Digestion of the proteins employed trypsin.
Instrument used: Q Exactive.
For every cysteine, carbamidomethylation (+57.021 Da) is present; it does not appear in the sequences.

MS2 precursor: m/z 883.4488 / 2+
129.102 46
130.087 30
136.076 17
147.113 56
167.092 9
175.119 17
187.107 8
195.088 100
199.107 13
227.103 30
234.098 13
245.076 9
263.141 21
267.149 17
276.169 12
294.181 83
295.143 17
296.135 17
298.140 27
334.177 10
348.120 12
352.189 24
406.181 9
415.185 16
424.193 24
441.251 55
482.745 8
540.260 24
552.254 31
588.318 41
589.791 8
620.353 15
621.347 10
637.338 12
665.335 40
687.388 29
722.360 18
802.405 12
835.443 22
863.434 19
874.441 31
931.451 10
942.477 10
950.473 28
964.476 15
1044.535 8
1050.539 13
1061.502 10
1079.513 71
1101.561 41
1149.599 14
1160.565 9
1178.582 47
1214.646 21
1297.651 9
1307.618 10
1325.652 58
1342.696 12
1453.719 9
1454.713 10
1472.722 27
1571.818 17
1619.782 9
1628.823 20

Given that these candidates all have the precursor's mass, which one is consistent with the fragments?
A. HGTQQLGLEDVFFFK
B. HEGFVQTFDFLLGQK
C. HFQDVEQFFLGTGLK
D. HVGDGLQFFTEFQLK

HGTQQLGLEDVFFFK, choice A.

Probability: 0.99
Fragment assignments:
129.102  y1-H2O
130.087  y1-NH3
147.113  y1
167.092  a2
195.088  b2
245.076  internal ED
267.149  internal FF-CO
276.169  y2-H2O
294.181  y2
295.143  internal FF
296.135  b3
406.181  b4-H2O
415.185  internal GLED
424.193  b4
441.251  y3
482.745  b9^2
540.260  b10^2
552.254  b5
588.318  y4
589.791  b11^2
637.338  a6
665.335  b6
687.388  y5
722.360  b7
802.405  y6
835.443  b8
874.441  precursor-H2O^2
931.451  y7
964.476  b9
1044.535  y8
1061.502  b10-H2O
1079.513  b10
1101.561  y9
1160.565  b11-H2O
1178.582  b11
1214.646  y10
1297.651  a12
1325.652  b12
1342.696  y11
1453.719  y12-NH3
1454.713  b13-H2O
1472.722  b13
1571.818  y13
1619.782  b14
1628.823  y14